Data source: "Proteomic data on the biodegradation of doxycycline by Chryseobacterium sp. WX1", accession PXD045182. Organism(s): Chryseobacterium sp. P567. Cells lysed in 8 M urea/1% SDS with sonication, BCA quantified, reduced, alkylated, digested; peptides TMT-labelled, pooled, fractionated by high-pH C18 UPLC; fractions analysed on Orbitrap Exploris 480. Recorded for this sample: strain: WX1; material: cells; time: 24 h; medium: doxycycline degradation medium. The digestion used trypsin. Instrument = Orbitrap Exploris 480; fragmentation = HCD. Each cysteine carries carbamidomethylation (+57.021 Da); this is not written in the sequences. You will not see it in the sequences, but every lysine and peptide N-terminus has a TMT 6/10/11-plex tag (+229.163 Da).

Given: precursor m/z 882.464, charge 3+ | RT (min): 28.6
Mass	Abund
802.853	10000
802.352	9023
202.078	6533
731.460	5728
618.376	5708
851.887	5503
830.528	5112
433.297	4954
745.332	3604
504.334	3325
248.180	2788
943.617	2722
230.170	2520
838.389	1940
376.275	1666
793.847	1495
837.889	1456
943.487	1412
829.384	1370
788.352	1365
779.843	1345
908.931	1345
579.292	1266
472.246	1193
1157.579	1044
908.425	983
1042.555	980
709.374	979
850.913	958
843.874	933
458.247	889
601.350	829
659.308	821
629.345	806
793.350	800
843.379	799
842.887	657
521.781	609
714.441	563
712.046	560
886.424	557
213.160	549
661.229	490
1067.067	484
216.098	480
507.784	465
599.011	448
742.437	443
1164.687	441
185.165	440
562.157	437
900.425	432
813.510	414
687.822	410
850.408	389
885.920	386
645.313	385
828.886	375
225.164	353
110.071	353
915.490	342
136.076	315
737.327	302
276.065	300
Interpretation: TNYTPHVDCGDNVIVLNAGK
Probability: 99%
Modifications: only the fixed ones; Formula: C109[13C]8H187N29[15N]2O36S; Cleavages seen: 15 of 19; Measured neutral mass: 2644.370 Da
Matched peaks:
y(1)	376.275
y(2)	433.297
y(3)	504.334
y(4)	618.376
y(5)	731.460
y(6)	830.528
y(7)	943.617
b(4)	709.374
b(6)	943.487
b(6)^2	472.246
b(7)	1042.555
b(7)^2	521.781
b(8)	1157.579
b(8)^2	579.292
b(9)^2	659.308
b(10)^2	687.822
b(11)^2	745.332
b(12)^2	802.352
b(13)^2	851.887
b(14)^2	908.425
y(4)-17	601.350
y(5)-17	714.441
y(6)-17	813.510
b(12)-18^2	793.350
b(12)-17^2	793.847
b(13)-18^2	842.887
b(13)-17^2	843.379
a(6)	915.490
int. VI-28	185.165
int. VI	213.160
int. DC	276.065
H immonium	110.071
Y immonium	136.076
cleaved tag	230.170
b(12)^2 13C	802.853
b(13)-17^2 13C	843.874
b(14)^2 13C	908.931